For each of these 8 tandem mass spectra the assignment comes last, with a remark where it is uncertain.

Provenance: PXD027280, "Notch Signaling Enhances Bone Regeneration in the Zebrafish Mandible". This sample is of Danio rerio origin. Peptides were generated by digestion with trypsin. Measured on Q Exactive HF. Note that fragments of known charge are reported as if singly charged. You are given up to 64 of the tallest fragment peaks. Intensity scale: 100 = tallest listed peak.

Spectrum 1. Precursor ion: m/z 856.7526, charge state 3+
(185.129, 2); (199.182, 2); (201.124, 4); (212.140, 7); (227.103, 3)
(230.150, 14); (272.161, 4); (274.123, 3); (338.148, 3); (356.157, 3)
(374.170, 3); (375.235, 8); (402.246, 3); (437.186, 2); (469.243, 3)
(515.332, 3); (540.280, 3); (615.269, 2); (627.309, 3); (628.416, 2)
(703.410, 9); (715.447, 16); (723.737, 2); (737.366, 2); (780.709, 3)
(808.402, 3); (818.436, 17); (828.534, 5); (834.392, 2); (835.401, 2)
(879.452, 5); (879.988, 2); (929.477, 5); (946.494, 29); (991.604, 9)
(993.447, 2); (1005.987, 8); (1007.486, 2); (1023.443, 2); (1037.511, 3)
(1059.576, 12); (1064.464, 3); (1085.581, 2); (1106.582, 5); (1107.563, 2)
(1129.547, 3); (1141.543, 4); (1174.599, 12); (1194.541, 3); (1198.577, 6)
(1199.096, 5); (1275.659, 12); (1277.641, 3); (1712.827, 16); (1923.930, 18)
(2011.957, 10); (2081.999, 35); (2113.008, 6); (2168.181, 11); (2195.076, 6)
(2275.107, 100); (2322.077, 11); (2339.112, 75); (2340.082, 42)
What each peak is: 375.235 -> y3 +TVR; 703.410 -> y6 +NTL; 818.436 -> y7 +D; 946.494 -> y8 +Q; 1059.576 -> y9 +I; 1174.599 -> y10 +D; 1275.659 -> y11 +T; 1923.930 -> y17; 1005.987 -> y18^2+ +S; 2081.999 -> y19 +A; 2195.076 -> y20 +I; 1141.543 -> y21^2+ +S; 2339.112 -> y22 +G; 1198.577 -> y23^2+ +G; 374.170 -> b5; 1194.541 -> b13; 929.477 -> y8-17; 2322.077 -> y22-17; 356.157 -> b5-18; 469.243 -> b6-18; 540.280 -> b7-18; 627.309 -> b8-18; 185.129 -> internal-IA; 201.124 -> internal-SI; 272.161 -> internal-SIA
Peptide matches:
  TAGGSIASPSDLDVTDIQDNTLTVR with a sodium ion in place of a proton (+21.982 Da) (unlocalised) (very likely, 90%)
Taxon: Danio rerio

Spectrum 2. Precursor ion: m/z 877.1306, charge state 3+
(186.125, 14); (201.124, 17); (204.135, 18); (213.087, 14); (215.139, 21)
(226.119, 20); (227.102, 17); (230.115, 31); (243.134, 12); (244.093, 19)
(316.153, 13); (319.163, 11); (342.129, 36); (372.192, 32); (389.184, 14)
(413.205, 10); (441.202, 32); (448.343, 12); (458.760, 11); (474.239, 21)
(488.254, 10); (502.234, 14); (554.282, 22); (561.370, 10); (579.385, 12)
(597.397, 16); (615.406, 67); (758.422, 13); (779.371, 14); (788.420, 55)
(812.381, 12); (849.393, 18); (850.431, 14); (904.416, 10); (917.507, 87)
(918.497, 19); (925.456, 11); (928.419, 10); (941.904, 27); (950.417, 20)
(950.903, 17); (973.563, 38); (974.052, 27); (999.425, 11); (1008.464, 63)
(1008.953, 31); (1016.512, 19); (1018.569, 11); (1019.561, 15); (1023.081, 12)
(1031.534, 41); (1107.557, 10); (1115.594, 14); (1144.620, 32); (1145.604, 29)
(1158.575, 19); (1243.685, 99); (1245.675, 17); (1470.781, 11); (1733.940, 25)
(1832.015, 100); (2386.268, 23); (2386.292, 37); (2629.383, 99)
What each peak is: 458.760 -> y9^2+; 1031.534 -> y10 +D; 1144.620 -> y11 +L; 1243.685 -> y12 +V; 1733.940 -> y16; 973.563 -> y18^2+ +IV; 1023.081 -> y19^2+ +V; 2386.292 -> y22 +PED; 244.093 -> b3 +GAD; 779.371 -> b8-18; 2629.383 -> prec; 342.129 -> internal-DPE; 554.282 -> internal-PEDVI
Peptide matches:
  GADPEDVIVSAFK(cam)VLDPEGTGSIKK (long shot, 35%)

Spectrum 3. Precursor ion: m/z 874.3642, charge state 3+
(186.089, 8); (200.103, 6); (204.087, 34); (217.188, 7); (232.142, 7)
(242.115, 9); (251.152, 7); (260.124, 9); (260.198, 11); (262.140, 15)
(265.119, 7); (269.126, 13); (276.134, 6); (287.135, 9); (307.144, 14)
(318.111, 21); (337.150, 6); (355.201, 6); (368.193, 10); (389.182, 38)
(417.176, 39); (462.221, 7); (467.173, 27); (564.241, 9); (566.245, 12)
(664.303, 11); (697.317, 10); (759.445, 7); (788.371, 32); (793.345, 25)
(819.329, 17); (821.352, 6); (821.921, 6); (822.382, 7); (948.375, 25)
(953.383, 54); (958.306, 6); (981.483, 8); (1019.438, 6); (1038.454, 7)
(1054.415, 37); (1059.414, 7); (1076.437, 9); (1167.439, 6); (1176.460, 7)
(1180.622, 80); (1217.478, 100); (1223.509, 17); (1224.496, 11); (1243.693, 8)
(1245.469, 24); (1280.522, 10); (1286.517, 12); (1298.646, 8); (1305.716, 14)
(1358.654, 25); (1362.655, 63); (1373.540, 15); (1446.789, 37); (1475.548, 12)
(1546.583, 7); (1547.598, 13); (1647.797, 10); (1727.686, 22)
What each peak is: 260.198 -> y2 +IK; 664.303 -> y5 +C(cam)ED; 793.345 -> y6 +E; 953.383 -> y7 +C(cam); 1054.415 -> y8 +T; 1217.478 -> y9 +Y; 260.124 -> b3 +SAT; 1176.460 -> b11; 242.115 -> b3-18; 355.201 -> b4-18; 1286.517 -> b13-18
Peptide matches:
  SATIQDTNDDDAGVYTC(cam)EC(cam)EDIK with an M+1 precursor (very likely, 90%)
Mods: carbamidomethylation on C17 and carbamidomethylation on C19
Bond coverage: 8 of 22
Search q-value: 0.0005
Taxon: Danio rerio

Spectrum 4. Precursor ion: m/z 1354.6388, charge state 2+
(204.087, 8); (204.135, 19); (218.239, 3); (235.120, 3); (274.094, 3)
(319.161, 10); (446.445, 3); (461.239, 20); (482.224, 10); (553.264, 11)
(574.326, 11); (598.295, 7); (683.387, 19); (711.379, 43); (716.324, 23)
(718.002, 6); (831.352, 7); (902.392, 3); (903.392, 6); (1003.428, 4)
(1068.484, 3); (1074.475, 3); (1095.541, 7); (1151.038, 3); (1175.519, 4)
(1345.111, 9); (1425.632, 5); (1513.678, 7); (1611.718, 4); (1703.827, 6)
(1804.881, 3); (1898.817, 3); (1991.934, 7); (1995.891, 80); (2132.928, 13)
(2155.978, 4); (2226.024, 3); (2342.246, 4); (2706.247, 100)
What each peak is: 204.135 -> y2 +GK; 319.161 -> y3 +D; 482.224 -> y4 +Y; 553.264 -> y5 +A; 716.324 -> y6 +Y; 831.352 -> y7 +D; 902.392 -> y8 +A; 1003.428 -> y9 +T; 1074.475 -> y10 +A; 1175.519 -> y11 +T; 1425.632 -> y13 +SY; 1611.718 -> y15 +VS; 1898.817 -> y18 +TGE; 1995.891 -> y19 +P; 2132.928 -> y20 +H; 461.239 -> b4; 574.326 -> b5 +I; 711.379 -> b6 +H; 1095.541 -> b10; 1703.827 -> b16; 1804.881 -> b17 +T; 1068.484 -> b20-18^2+; 683.387 -> a6; 1345.111 -> prec-17^2+; 2706.247 -> prec; 235.120 -> internal-HP; 903.392 -> y8 isotope
Peptide matches:
  FAIEIHPTGEVSSYTATADYAYDGK with an M+2 precursor (near certain, 99%)
Mods: none
Bond coverage: 16 of 24
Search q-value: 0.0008
Taxon: Danio rerio

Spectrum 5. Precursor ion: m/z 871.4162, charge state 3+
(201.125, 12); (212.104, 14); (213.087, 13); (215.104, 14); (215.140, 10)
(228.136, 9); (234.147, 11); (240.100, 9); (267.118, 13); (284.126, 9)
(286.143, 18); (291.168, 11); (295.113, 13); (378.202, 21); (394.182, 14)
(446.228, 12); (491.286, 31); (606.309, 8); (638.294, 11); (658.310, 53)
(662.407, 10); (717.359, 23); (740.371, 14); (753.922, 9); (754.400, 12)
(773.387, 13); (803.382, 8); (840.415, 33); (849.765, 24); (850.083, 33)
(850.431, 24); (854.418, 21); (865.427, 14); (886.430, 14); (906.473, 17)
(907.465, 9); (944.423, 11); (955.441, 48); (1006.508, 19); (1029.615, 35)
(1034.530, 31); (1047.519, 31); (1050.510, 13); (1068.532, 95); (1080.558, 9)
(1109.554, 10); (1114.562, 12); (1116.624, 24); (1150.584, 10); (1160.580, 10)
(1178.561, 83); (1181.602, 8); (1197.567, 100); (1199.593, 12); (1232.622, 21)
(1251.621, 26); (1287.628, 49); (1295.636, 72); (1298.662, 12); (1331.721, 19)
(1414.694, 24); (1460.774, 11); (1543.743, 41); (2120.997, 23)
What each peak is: 234.147 -> y2 +SK; 291.168 -> y3 +G; 378.202 -> y4 +S; 491.286 -> y5 +I; 606.309 -> y6 +D; 840.415 -> y8 +SF; 955.441 -> y9 +D; 1068.532 -> y10 +L; 1197.567 -> y11 +E; 717.359 -> y13^2+ +HV; 803.382 -> y15^2+ +GD; 1109.554 -> y20^2+; 1232.622 -> y22^2+ +FV; 295.113 -> b2 +M(ox)F; 394.182 -> b3 +V; 1006.508 -> b8; 1178.561 -> b10 +GD; 658.310 -> b11^2+ +H; 1414.694 -> b12 +V; 1543.743 -> b13 +E; 886.430 -> b15^2+ +LD; 2120.997 -> b18 +SFD; 1050.510 -> y10-18; 1150.584 -> y21-17^2+; 1114.562 -> b10-64; 1251.621 -> b11-64; 267.118 -> a2; 865.427 -> prec-17^3+; 201.125 -> internal-IS; 286.143 -> internal-IDG
Peptide matches:
  M(ox)FVIDRIDGDHVELDSFDISGSK with an M+1 precursor (near certain, 99%)
Mods: oxidation on M1
Bond coverage: 15 of 22
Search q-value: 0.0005
Taxon: Danio rerio

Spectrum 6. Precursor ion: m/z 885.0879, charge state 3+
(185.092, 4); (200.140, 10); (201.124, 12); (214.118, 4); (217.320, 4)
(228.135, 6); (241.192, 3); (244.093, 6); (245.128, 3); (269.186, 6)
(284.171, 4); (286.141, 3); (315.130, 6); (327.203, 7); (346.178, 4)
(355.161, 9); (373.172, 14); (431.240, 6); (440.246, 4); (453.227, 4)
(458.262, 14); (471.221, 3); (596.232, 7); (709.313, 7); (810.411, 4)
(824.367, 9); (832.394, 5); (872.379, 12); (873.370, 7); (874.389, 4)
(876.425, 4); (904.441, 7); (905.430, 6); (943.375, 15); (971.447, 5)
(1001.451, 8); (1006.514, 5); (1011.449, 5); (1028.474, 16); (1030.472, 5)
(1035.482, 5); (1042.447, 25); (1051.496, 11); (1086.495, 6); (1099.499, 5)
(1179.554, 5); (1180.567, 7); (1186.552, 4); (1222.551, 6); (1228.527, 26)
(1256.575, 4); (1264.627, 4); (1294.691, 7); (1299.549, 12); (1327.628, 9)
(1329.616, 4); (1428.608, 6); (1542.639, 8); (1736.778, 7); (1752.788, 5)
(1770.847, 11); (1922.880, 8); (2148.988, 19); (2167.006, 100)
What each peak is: 284.171 -> y2 +HK; 431.240 -> y3 +F; 1922.880 -> y16; 1035.482 -> y17^2+ +F; 2167.006 -> y18 +P; 201.124 -> b2 +SL; 373.172 -> b4 +DG; 1180.567 -> y9-18; 2148.988 -> y18-18; 355.161 -> b4-18; 286.141 -> internal-LDG; 346.178 -> internal-PFT
Peptide matches:
  SLDGIPFTVDASNHIHC(cam)IEDFHK with an M+1 precursor (very likely, 90%)
Mods: carbamidomethylation on C17
Bond coverage: 7 of 22
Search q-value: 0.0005
Taxon: Danio rerio

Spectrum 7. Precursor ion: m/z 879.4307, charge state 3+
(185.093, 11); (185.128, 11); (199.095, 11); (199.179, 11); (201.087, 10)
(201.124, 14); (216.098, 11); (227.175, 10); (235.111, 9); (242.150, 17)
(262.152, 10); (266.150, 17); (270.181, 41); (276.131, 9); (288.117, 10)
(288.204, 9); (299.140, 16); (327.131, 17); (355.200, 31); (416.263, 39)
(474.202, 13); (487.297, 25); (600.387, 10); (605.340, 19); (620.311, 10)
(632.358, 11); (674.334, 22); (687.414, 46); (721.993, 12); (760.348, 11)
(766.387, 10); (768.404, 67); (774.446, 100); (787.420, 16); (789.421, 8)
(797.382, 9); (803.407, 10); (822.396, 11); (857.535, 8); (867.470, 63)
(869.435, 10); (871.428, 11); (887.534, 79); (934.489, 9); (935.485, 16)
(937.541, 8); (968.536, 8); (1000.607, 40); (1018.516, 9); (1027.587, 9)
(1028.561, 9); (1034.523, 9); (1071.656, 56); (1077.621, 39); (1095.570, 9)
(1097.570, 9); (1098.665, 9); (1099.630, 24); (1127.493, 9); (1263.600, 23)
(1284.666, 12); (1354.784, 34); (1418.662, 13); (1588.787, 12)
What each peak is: 262.152 -> y2 +SR; 605.340 -> y5 +MVL; 768.404 -> y6 +Y; 867.470 -> y7 +V; 1095.570 -> y9 +DI; 327.131 -> b2 +YY; 474.202 -> b3 +F; 299.140 -> a2
Peptide matches:
  YYFVGETVEDFSTDIVYMVLSR with an M+3 precursor (very likely, 90%)
Mods: none
Bond coverage: 7 of 21
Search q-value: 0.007

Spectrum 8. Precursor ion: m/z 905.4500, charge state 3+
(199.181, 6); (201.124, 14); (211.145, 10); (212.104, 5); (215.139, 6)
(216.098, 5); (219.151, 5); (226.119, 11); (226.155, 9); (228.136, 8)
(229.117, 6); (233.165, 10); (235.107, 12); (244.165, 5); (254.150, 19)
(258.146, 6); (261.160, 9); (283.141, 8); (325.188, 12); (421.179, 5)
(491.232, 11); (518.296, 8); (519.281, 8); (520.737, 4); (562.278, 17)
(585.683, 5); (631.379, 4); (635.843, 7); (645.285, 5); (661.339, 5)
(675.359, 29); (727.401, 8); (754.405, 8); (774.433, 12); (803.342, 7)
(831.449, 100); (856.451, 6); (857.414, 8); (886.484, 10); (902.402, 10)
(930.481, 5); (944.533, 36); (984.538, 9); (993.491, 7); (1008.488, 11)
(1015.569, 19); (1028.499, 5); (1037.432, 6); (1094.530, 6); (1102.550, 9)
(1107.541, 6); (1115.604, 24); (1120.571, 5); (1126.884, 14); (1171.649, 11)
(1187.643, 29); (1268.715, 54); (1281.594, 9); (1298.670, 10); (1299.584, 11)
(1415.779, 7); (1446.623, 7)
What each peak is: 491.232 -> y4; 562.278 -> y5 +A; 675.359 -> y6 +I; 774.433 -> y7 +V; 831.449 -> y8 +G; 944.533 -> y9 +L; 1015.569 -> y10 +A; 1171.649 -> y12 +GV; 1268.715 -> y13 +P; 1415.779 -> y14 +F; 235.107 -> b2 +SF; 1037.432 -> b10; 1446.623 -> b13 +YVF; 228.136 -> internal-GVA; 254.150 -> internal-PGV; 283.141 -> internal-PGQ; 325.188 -> internal-PGVA
Peptide matches:
  SFYPGQGN(deam)NAYVFPGVALGVIAC(cam)GVR (long shot, 35%)
  SFYPGQGNN(deam)AYVFPGVALGVIAC(cam)GVR (long shot, 35%)
  SFYPGQ(deam)GNNAYVFPGVALGVIAC(cam)GVR (long shot, 15%)
Taxon: Danio rerio